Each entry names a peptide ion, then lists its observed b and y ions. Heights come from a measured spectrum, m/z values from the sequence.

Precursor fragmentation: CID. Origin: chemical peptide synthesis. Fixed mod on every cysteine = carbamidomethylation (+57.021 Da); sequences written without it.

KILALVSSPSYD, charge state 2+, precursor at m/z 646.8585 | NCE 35
1159.6721   20 b11
1051.5306   40 y10
996.6088   140 b10
938.4465   110 y9
909.5768   20 b9
867.4094   110 y8
812.5240   320 b8
754.3254   679 y7
725.4920   220 b7
655.2570   120 y6
638.4600   999 b6
580.3397   460 b11++
568.2249   260 y5
539.3915   729 b5
498.8080   20 b10++
481.1929   829 y4
426.3075   120 b4
406.7657   10 b8++
384.1401   20 y3
355.2704   60 b3
297.1081   90 y2
242.1863   10 b2

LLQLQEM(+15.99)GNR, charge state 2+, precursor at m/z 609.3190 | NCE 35
1043.5190   71 b9
991.4626   414 y8
929.4761   30 b8
872.4546   141 b7
863.4040   878 y7
750.3199   747 y6
725.4192   121 b6
622.2614   646 y5
596.3766   212 b5
552.7770   262 y9++
496.2349   999 y8++
493.2188   313 y4
468.3181   222 b4
375.6636   30 y6++
355.2340   474 b3
346.1833   272 y3
311.6343   10 y5++
289.1619   40 y2
227.1754   151 b2
175.1190   20 y1

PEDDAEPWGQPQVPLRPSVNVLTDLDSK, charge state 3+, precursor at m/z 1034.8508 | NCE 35
1653.9170   10 y15
1503.2462   20 y27++
1449.6281   50 b13
1438.7249   60 y26++
1435.2037   60 b26++
1381.2114   30 y25++
1323.6979   60 y24++
1321.1483   30 b24++
1287.6791   70 y12
1223.6581   999 y22++
1175.1317   50 y21++
1156.5690   10 b21++
1125.4484   90 b10
1107.0347   80 b20++
1082.0920   140 y20++
1004.5259   10 y9
1000.4791   10 b18++
997.3898   20 b9
989.5520   450 y18++
941.0256   20 y17++
940.3683   30 b8
908.4366   20 b16++
890.4829   10 y8
876.9963   40 y16++
827.4622   290 y15++
791.4146   10 y7
754.2890   10 b7
722.3937   20 y13++
678.3304   10 y6
657.2362   100 b6
528.1936   20 b5
462.2558   20 y4
457.1565   50 b4
342.1296   30 b3

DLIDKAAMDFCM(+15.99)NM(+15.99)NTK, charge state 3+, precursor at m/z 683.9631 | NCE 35
1280.5649   30 b11
1192.4431   50 y9
1120.5343   160 b10
1077.4163   40 y8
973.4659   250 b9
952.3883   350 b16++
930.3478   230 y7
911.3856   999 y15++
901.8644   270 b15++
858.4390   270 b8
854.8435   549 y14++
844.8430   280 b14++
797.3300   100 y13++
771.3253   130 b13++
770.3171   250 y6
733.2826   20 y12++
727.3985   200 b7
714.3038   100 b12++
697.7640   20 y11++
662.2454   440 y10++
656.3614   240 b6
640.7861   160 b11++
623.2817   230 y5
596.7252   310 y9++
585.3243   50 b5
560.7708   70 b10++
539.2117   260 y8++
509.2388   70 y4
487.2366   40 b9++
465.6775   270 y7++
457.2293   180 b4
385.6622   70 y6++
362.2034   70 y3
342.2024   70 b3
312.1445   20 y5++
255.1230   30 y4++
248.1605   40 y2
229.1183   110 b2

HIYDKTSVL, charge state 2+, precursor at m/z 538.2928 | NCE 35
944.4836   20 b8
938.5193   150 y8
845.4152   50 b7
825.4352   999 y7
758.3832   40 b6
662.3719   80 y6
657.3355   90 b5
547.3450   50 y5
529.2405   400 b4
472.7455   460 b8++
469.7633   10 y8++
423.2112   70 b7++
419.2500   20 y4
414.2136   90 b3
413.2213   10 y7++
379.6952   60 b6++
251.1503   509 b2
231.1703   30 y2

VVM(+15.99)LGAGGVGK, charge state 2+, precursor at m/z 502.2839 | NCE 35
904.4921   20 y10
857.4550   40 b10
805.4236   999 y9
800.4335   180 b9
701.3651   30 b8
658.3882   679 y8
644.3436   50 b7
587.3221   150 b6
545.3042   889 y7
516.2850   80 b5
488.2827   220 y6
459.2636   310 b4
452.7497   280 y10++
417.2456   240 y5
403.2155   789 y9++
360.2242   90 y4
346.1795   549 b3
303.2027   20 y3
204.1343   110 y2
199.1441   210 b2